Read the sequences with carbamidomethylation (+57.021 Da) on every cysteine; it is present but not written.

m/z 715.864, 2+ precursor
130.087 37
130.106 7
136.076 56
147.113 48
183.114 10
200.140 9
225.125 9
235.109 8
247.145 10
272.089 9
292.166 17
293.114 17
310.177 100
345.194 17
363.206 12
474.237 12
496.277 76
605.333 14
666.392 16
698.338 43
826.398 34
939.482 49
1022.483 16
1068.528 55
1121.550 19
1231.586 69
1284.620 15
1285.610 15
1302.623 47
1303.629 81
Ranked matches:
- KAYELQSDSVYK, 99%
PTMs: none | Formula: C64H99N15O22 | Calculated mass: 1429.7089 Da | Intensity explained: 86% | Source protein: Nebulin (Neb, A0A571BF58) | Protein positions: 4098-4109 | Residues the ladder does not order: S7-D8
Interpreted peaks:
130.087 37 y1-17
130.106 7 n/a
136.076 56 imm(Y)
147.113 48 y1
183.114 10 b2-17
200.140 9 b2
225.125 9 n/a
235.109 8 internal-AY
247.145 10 n/a
272.089 9 n/a
292.166 17 y2-18
293.114 17 internal-YE
310.177 100 y2
345.194 17 b3-18
363.206 12 b3
474.237 12 b4-18
496.277 76 y4
605.333 14 b5
666.392 16 n/a
698.338 43 y6
826.398 34 y7
939.482 49 y8
1022.483 16 b9
1068.528 55 y9
1121.550 19 b10
1231.586 69 y10
1284.620 15 b11
1285.610 15 y11-17
1302.623 47 y11
1303.629 81 n/a

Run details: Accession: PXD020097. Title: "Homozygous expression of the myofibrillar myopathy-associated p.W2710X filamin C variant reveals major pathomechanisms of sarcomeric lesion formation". Organism: Mus musculus. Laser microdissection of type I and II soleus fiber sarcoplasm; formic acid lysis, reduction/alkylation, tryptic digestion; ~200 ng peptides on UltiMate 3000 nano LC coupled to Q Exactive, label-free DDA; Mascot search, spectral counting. The digest was prepared with trypsin. The measurements were made on Q Exactive.